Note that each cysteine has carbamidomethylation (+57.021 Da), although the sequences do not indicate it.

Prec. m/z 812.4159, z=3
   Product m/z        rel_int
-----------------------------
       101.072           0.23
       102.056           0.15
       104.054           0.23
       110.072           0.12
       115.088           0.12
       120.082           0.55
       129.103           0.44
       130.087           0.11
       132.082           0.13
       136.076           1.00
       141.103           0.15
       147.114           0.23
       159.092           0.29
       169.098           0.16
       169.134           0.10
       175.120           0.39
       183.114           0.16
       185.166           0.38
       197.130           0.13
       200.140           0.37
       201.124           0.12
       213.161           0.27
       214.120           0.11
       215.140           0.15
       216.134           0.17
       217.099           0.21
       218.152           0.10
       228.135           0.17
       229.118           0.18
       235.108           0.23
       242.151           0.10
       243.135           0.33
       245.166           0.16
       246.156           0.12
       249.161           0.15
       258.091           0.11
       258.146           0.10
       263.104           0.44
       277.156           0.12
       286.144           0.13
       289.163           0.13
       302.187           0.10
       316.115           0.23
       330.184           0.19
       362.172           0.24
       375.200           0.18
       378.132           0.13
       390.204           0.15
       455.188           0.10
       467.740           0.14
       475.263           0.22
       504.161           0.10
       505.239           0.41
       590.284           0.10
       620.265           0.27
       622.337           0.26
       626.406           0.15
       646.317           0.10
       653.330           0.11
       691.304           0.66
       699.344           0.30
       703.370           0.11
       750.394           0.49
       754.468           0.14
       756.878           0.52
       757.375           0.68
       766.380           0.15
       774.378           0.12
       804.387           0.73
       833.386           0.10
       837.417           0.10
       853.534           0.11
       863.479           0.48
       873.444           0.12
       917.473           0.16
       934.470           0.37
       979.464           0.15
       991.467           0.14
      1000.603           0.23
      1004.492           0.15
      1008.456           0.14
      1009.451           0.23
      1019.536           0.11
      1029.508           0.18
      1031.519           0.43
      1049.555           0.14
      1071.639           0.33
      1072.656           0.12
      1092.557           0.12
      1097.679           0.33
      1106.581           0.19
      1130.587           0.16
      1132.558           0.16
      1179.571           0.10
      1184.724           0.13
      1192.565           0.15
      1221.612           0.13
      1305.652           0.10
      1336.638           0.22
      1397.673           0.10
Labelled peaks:
* 175.120 = y1 +R
* 289.163 = y3 +GG
* 505.239 = y5 +SE
* 620.265 = y6 +D
* 691.304 = y7 +A
* 804.387 = y8 +L
* 917.473 = y9 +I
* 1031.519 = y10 +N
* 1130.587 = y11 +V
* 622.337 = y12++ +L
* 216.134 = b2 +SK
* 833.386 = b7
* 1029.508 = b9 +PV
* 1192.565 = b10 +Y
* 1305.652 = b11 +L
* 653.330 = b11++
* 362.172 = b3-NH3
* 455.188 = int. PNNE
* 102.056 = immonium E
* 136.076 = immonium Y
Likeliest peptide: SKYPNNEPVYLVNILADSEGGR
Match confidence: very high
Alternatives: nothing close
Modified residues: none
Chemical formula: C107H167N29O36
Monoisotopic mass: 2434.2129 Da
Mass error: +5.3 ppm
Bond coverage: 13 of 21
Measured neutral mass: 2434.226 Da

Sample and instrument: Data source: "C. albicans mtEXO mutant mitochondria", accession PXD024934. Sample organism: Candida albicans. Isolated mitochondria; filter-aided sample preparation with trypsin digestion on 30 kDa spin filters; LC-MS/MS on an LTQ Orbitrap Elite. Recorded for this sample: material: isolated mitochondria; extract: FASP trypsin digest. The proteins had been digested by trypsin. How were the spectra acquired? On LTQ Orbitrap Elite, using HCD.